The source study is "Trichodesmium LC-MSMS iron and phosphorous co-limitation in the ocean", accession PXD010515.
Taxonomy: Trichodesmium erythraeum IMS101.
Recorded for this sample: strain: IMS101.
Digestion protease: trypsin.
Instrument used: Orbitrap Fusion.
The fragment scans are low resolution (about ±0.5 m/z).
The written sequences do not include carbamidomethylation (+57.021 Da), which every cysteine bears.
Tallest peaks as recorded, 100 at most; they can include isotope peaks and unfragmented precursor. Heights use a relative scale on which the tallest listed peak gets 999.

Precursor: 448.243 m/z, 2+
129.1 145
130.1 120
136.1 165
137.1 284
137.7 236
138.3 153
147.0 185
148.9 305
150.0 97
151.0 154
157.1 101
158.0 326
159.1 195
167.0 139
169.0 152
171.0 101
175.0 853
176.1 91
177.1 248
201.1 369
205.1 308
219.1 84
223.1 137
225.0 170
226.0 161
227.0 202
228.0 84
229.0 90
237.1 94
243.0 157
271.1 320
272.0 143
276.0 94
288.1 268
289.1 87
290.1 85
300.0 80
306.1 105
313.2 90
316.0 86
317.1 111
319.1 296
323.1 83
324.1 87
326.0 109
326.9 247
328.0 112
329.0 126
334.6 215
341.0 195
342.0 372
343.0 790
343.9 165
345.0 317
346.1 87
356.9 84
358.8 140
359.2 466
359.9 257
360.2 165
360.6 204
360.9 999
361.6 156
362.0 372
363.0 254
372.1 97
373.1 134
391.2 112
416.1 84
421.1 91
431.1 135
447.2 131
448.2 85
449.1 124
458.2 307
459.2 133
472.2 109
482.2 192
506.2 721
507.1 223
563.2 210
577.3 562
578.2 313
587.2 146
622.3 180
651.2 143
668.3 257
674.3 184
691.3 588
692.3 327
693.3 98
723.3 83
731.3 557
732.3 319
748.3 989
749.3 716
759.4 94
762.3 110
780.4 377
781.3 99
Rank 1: FGNAFALR
Estimated probability: 0.99
Other candidates: none
Modified residues: none
Elemental formula: C42H62N12O10
Calculated monoisotopic mass: 894.4712 Da
Share of listed intensity explained: 27%
Bonds covered: 7 of 7
Protein's organism: Trichodesmium erythraeum
Measured neutral mass: 894.471 Da
Residues the ladder does not order: none
Assignments:
y1	175.0
y2	288.1
y3	359.2
y4	506.2
y5	577.3
y6	691.3
y7	748.3
b2	205.1
b3	319.1
y1-H2O	157.1
b4-H2O	372.1
b4-NH3	373.1
a2	177.1
y4 isotope	507.1
y6 isotope	692.3